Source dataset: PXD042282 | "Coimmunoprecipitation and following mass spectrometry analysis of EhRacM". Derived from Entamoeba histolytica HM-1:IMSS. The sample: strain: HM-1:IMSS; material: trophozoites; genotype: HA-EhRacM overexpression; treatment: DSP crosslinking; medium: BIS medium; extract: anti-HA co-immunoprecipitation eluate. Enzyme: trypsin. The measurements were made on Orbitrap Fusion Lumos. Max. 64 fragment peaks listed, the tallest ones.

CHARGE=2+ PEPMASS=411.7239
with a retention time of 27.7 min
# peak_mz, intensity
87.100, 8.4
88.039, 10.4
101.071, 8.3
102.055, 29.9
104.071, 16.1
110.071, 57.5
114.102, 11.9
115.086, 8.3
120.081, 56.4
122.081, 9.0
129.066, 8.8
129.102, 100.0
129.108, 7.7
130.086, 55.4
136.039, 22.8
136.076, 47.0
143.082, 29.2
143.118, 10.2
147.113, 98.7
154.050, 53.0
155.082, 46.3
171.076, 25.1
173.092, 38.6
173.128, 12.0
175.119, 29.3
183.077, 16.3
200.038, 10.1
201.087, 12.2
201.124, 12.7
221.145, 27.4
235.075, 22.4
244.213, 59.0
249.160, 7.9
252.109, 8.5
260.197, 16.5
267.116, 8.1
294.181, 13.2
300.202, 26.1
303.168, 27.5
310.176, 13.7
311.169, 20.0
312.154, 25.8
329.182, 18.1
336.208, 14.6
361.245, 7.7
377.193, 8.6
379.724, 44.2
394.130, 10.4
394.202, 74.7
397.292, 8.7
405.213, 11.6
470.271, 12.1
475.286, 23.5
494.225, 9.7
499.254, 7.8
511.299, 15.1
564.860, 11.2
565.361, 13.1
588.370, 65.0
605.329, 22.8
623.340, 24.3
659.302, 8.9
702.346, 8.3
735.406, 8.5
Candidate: SM[+15.9949]LNTIK
Conf.: firm, 99%
Modified residues: oxidation on M2; Molecular formula: C34H63N9O12S; Calculated monoisotopic mass: 821.4317 Da; Error: +1.9 ppm; Intensity explained: 31%; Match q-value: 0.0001; Observed mass: 821.433 Da; Order not shown by the fragments: none
Annotation:
ion	m/z
y1-18	129.102
y1-17	130.086
y1	147.113
b2-64	171.076
b2	235.075
y2	260.197
y3	361.245
precursor-64^2	379.724
y4	475.286
b5-64	499.254
y5	588.370
b6-17	659.302
y6	735.406